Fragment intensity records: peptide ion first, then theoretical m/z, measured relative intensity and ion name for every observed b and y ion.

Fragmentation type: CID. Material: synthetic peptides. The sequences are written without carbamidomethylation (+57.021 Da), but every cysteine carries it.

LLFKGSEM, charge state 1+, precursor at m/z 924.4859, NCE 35
m=374.244;h=60 [b3]
m=502.339;h=90 [b4]
m=551.249;h=390 [y5]
m=559.360;h=120 [b5]
m=646.392;h=240 [b6]
m=698.318;h=549 [y6]
m=775.435;h=999 [b7]
m=811.402;h=50 [y7]

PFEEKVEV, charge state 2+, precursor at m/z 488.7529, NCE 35
m=245.128;h=40 [b2]
m=374.171;h=30 [b3]
m=430.213;h=999 [b7²⁺]
m=440.227;h=20 [y7²⁺]
m=474.292;h=30 [y4]
m=503.214;h=20 [b4]
m=603.335;h=30 [y5]
m=631.309;h=10 [b5]
m=730.377;h=30 [b6]
m=732.377;h=100 [y6]
m=859.420;h=20 [b7]
m=879.446;h=40 [y7]

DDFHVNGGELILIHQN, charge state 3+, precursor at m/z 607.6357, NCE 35
m=258.098;h=10 [b4²⁺]
m=261.119;h=51 [y2]
m=312.677;h=31 [y5²⁺]
m=364.654;h=41 [b6²⁺]
m=369.219;h=51 [y6²⁺]
m=398.178;h=204 [y3]
m=421.675;h=20 [b8²⁺]
m=425.761;h=51 [y7²⁺]
m=486.196;h=61 [b9²⁺]
m=490.282;h=31 [y8²⁺]
m=511.262;h=612 [y4]
m=515.188;h=51 [b4]
m=518.793;h=51 [y9²⁺]
m=542.738;h=591 [b10²⁺]
m=547.304;h=214 [y10²⁺]
m=599.280;h=347 [b11²⁺]
m=614.257;h=20 [b5]
m=624.346;h=510 [y5]
m=655.822;h=999 [b12²⁺]
m=712.364;h=428 [b13²⁺]
m=722.389;h=71 [y13²⁺]
m=728.300;h=41 [b6]
m=737.430;h=194 [y6]
m=780.894;h=479 [b14²⁺]
m=785.321;h=31 [b7]
m=795.923;h=41 [y14²⁺]
m=842.343;h=20 [b8]
m=844.923;h=163 [b15²⁺]
m=850.515;h=41 [y7]
m=853.436;h=20 [y15²⁺]
m=971.385;h=173 [b9]
m=1084.469;h=255 [b10]
m=1197.553;h=51 [b11]

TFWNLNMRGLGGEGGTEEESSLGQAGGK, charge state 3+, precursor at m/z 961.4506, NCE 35
m=315.682;h=22 [y7²⁺]
m=332.193;h=111 [y4]
m=435.203;h=55 [b3]
m=460.251;h=89 [y5]
m=467.235;h=22 [y10²⁺]
m=517.273;h=533 [y6]
m=532.261;h=33 [b8²⁺]
m=549.246;h=67 [b4]
m=560.771;h=33 [b9²⁺]
m=596.278;h=33 [y12²⁺]
m=617.313;h=55 [b10²⁺]
m=630.357;h=311 [y7]
m=645.824;h=133 [b11²⁺]
m=646.802;h=44 [y13²⁺]
m=662.330;h=122 [b5]
m=674.335;h=44 [b12²⁺]
m=675.313;h=89 [y14²⁺]
m=703.823;h=122 [y15²⁺]
m=717.389;h=422 [y8]
m=738.856;h=211 [b13²⁺]
m=768.345;h=178 [y16²⁺]
m=776.373;h=89 [b6]
m=795.878;h=100 [b15²⁺]
m=796.855;h=211 [y17²⁺]
m=804.421;h=699 [y9]
m=825.366;h=600 [y18²⁺]
m=846.402;h=233 [b16²⁺]
m=907.413;h=300 [b7]
m=910.419;h=444 [y20²⁺]
m=910.923;h=622 [b17²⁺]
m=933.464;h=622 [y10]
m=975.444;h=78 [b18²⁺]
m=988.469;h=355 [y21²⁺]
m=1039.965;h=433 [b19²⁺]
m=1053.990;h=133 [y22²⁺]
m=1062.506;h=555 [y11]
m=1063.514;h=433 [b8]
m=1083.481;h=122 [b20²⁺]
m=1111.011;h=666 [y23²⁺]
m=1120.536;h=144 [b9]
m=1126.997;h=155 [b21²⁺]
m=1167.553;h=455 [y24²⁺]
m=1183.540;h=444 [b22²⁺]
m=1191.549;h=389 [y12]
m=1212.050;h=89 [b23²⁺]
m=1224.575;h=910 [y25²⁺]
m=1233.620;h=600 [b10]
m=1276.080;h=322 [b24²⁺]
m=1290.641;h=222 [b11]
m=1292.596;h=189 [y13]
m=1311.598;h=444 [b25²⁺]
m=1317.614;h=999 [y26²⁺]
m=1340.109;h=122 [b26²⁺]
m=1347.663;h=111 [b12]
m=1349.618;h=122 [y14]
m=1368.620;h=144 [b27²⁺]
m=1406.639;h=255 [y15]
m=1476.705;h=278 [b13]
m=1533.727;h=33 [b14]
m=1535.682;h=33 [y16]
m=1590.748;h=67 [b15]
m=1592.703;h=22 [y17]
m=1649.725;h=78 [y18]

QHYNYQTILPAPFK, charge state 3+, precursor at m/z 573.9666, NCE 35
m=215.098;h=20 [b3²⁺]
m=280.166;h=80 [y5²⁺]
m=336.708;h=70 [y6²⁺]
m=353.651;h=30 [b5²⁺]
m=391.234;h=50 [y3]
m=393.250;h=40 [y7²⁺]
m=417.680;h=130 [b6²⁺]
m=429.188;h=10 [b3]
m=443.773;h=70 [y8²⁺]
m=462.271;h=10 [y4]
m=468.204;h=170 [b7²⁺]
m=507.803;h=90 [y9²⁺]
m=524.746;h=370 [b8²⁺]
m=543.231;h=50 [b4]
m=559.324;h=999 [y5]
m=581.288;h=50 [b9²⁺]
m=665.333;h=60 [b11²⁺]
m=672.408;h=549 [y6]
m=706.294;h=30 [b5]
m=785.492;h=150 [y7]
m=787.394;h=40 [b13²⁺]
m=834.353;h=50 [b6]
m=886.540;h=130 [y8]
m=935.401;h=60 [b7]
m=1048.485;h=70 [b8]
m=1161.569;h=30 [b9]

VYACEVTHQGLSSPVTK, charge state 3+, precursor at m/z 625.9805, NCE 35
m=263.139;h=70 [b2]
m=334.176;h=20 [b3]
m=444.282;h=10 [y4]
m=527.288;h=30 [y10²⁺]
m=531.314;h=30 [y5]
m=544.745;h=20 [b9²⁺]
m=573.256;h=60 [b10²⁺]
m=577.812;h=30 [y11²⁺]
m=618.346;h=80 [y6]
m=673.314;h=20 [b12²⁺]
m=691.867;h=70 [y13²⁺]
m=731.430;h=20 [y7]
m=771.883;h=190 [y14²⁺]
m=788.451;h=30 [y8]
m=807.401;h=999 [y15²⁺]
m=888.933;h=110 [y16²⁺]